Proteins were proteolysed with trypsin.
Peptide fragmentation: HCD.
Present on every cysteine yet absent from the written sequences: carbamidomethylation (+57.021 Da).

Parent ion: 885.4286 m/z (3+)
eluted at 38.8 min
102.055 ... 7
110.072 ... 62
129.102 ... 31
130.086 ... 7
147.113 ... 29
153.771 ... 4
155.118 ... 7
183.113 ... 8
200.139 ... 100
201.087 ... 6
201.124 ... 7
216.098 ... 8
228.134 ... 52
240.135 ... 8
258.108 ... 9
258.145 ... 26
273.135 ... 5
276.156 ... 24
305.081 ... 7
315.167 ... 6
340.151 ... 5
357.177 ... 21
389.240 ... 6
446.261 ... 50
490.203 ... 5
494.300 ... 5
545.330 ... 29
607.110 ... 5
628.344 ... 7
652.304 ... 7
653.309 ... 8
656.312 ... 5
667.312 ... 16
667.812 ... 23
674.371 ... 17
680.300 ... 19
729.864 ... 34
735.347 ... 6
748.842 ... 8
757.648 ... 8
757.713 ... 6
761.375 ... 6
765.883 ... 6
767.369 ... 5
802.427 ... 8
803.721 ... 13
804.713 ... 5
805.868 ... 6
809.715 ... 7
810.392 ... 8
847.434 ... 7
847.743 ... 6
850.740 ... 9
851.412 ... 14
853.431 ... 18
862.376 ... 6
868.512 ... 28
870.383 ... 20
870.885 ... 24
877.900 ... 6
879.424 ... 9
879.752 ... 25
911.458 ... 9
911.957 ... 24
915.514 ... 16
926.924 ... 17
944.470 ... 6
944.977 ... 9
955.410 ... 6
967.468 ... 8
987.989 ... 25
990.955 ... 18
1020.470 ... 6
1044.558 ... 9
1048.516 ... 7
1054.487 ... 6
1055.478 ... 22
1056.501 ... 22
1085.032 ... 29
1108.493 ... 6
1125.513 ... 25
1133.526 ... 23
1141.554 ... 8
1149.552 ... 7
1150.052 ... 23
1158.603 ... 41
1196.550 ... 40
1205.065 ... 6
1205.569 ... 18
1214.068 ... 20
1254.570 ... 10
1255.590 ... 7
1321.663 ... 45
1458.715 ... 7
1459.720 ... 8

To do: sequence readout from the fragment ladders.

Precursor: m/z 885.4286; charge: 3+; neutral mass: 2653.264 Da.

y series, C-terminal end first, starting from the mass of water plus a proton (19.018):
y1 147.113: +128.095 = K
y2 276.156: +129.043 = E
y3 389.240: +113.084 = L/I
y4 446.261: +57.021 = G
y5 545.330: +99.069 = V
y6 674.371: +129.041 = E
y7 802.427: +128.056 = Q
y8 915.514: +113.087 = L/I
y9 1044.558: +129.044 = E
y10 1158.603: +114.045 = N
y11 1321.663: +163.060 = Y
y12 1458.715: +137.052 = H
End of the y ladder to MH+: 1195.56 = an unassigned stretch

b series, N-terminal end first, starting from the mass of a proton (1.007):
b2 228.134: +227.127 = a gap, perhaps A + R, or L/I + N, or Q + V
b3 357.177: +129.043 = E
b ion 680.300: +323.123 = a gap, perhaps H + W
b ion 955.410: +275.110 = a gap, perhaps F + Q, or M(+15.99) + Q
b ion 1054.487: +99.077 = V
b ion 1125.513: +71.026 = A
b ion 1196.550: +71.037 = A

What the steps support is (227.127 Da)E(323.123 Da)(275.110 Da)VAAHYNELQEVGLEK; they leave the rest open. L is written for L/I.

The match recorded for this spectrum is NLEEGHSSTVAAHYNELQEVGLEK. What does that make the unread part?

- NL: calculated 227.127, observed 227.127
- EGH: calculated 323.123, observed 323.123
- SST: calculated 275.112, observed 275.110
Its calculated mass is 2653.262 Da, and the precursor gives 2653.264.

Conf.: 99%
Interpreted peaks:
y1: 147.113
y2: 276.156
y3: 389.240
y4: 446.261
y5: 545.330
y6: 674.371
y7: 802.427
y8: 915.514
y9: 1044.558
y10: 1158.603
y11: 1321.663
y12: 1458.715
y12^2: 729.864
y17^2: 944.470
y18^2: 987.989
y20^2: 1085.032
y21^2: 1149.552
y22^2: 1214.068
y22^3: 809.715
b2: 228.134
b3: 357.177
b6: 680.300
b9: 955.410
b10: 1054.487
b11: 1125.513
b12: 1196.550
b13^2: 667.312
b14^2: 748.842
b15^2: 805.868
b16^2: 870.383
b17^2: 926.924
b18^2: 990.955
b19^2: 1055.478
b21^2: 1133.526
b23^2: 1254.570
y1-H2O: 129.102
y1-NH3: 130.086
y2-H2O: 258.145
y22-H2O^2: 1205.065
y22-NH3^2: 1205.569
b3-NH3: 340.151
b11-NH3: 1108.493
a2: 200.139
a6: 652.304
p-H2O^3: 879.424
p-NH3^3: 879.752
int. TV-H2O: 183.113
int. TV: 201.124
int. QE: 258.108
E immonium: 102.055
H immonium: 110.072
b13^2+i: 667.812
b16^2+i: 870.885
y17^2+i: 944.977
y12+i: 1459.720